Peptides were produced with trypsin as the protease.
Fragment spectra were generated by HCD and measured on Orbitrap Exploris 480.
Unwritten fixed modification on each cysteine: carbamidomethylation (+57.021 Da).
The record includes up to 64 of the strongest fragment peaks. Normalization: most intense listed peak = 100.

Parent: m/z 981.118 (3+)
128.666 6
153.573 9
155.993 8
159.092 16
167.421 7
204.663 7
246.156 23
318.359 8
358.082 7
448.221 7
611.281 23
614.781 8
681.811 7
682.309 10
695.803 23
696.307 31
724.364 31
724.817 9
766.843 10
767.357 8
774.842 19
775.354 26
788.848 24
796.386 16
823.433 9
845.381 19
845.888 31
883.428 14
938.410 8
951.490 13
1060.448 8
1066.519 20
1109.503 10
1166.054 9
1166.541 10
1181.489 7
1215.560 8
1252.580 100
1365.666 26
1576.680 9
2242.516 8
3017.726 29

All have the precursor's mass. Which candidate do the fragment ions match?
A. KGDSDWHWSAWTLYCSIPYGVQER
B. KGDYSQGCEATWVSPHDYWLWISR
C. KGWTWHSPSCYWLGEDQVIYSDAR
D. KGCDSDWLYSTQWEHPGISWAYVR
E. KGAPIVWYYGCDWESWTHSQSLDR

C: KGWTWHSPSCYWLGEDQVIYSDAR.

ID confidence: confident, 99%
Assigned peaks: 159.092 is W immonium, 246.156 is y2, 448.221 is y4, 611.281 is y5, 695.803 is b11(2+), 696.307 is b11(2+) 13C, 724.364 is y6, 788.848 is b12(2+), 796.386 is b6, 823.433 is y7, 845.381 is b13(2+), 845.888 is b13(2+) 13C, 883.428 is b7, 938.410 is b15(2+), 951.490 is y8, 1066.519 is y9, 1109.503 is b18(2+), 1166.054 is b19(2+), 1252.580 is y11, 1365.666 is y12, 1576.680 is b12